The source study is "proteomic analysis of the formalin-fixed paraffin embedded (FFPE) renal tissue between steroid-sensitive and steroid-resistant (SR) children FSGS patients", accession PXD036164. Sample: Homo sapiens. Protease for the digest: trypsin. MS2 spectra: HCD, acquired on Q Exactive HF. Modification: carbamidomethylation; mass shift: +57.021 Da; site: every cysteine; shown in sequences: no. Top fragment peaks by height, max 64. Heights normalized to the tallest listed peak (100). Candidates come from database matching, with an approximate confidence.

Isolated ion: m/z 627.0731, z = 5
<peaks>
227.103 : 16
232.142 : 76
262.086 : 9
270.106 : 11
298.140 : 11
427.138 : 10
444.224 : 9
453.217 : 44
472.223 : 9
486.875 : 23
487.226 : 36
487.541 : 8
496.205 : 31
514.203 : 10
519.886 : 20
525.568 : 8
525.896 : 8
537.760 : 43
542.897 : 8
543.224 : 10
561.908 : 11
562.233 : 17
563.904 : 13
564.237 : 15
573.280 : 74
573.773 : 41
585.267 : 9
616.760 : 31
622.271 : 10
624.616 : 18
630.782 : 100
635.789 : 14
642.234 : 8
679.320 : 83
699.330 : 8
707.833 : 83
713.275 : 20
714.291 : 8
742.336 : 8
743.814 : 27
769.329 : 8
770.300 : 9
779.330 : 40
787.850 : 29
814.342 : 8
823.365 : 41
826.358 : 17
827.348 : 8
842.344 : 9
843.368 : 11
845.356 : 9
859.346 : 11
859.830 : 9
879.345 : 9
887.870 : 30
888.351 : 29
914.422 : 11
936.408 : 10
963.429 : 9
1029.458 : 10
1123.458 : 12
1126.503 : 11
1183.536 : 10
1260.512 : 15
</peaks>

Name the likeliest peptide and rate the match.
CEHSQALHCHPEACGPDATCVNRPDGR [almost certain, 99%]

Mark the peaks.
227.10 internal PE; 232.14 y2; 262.09 a2; 298.14 internal PEA; 427.14 b3; 444.22 y4; 453.22 y12^3; 472.22 y13^3; 496.21 b12^3; 519.89 b13^3; 525.57 y14^3; 537.76 y9^2; 562.23 b9^2; 573.28 y10^2; 622.27 y11-NH3^2; 624.62 y17^3; 630.78 y11^2; 642.23 b5; 679.32 y12^2; 699.33 y13-NH3^2; 707.83 y13^2; 713.28 b6; 743.81 b12^2; 769.33 y20^3; 779.33 b13^2; 787.85 y14^2; 823.37 y15^2; 826.36 b7; 859.35 b14^2; 879.35 b15-NH3^2; 936.41 y17^2; 963.43 b8; 1123.46 b9; 1260.51 b10

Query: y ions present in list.
y2, y4, y9, y10, y11, y12, y13, y14, y15, y17 and y20.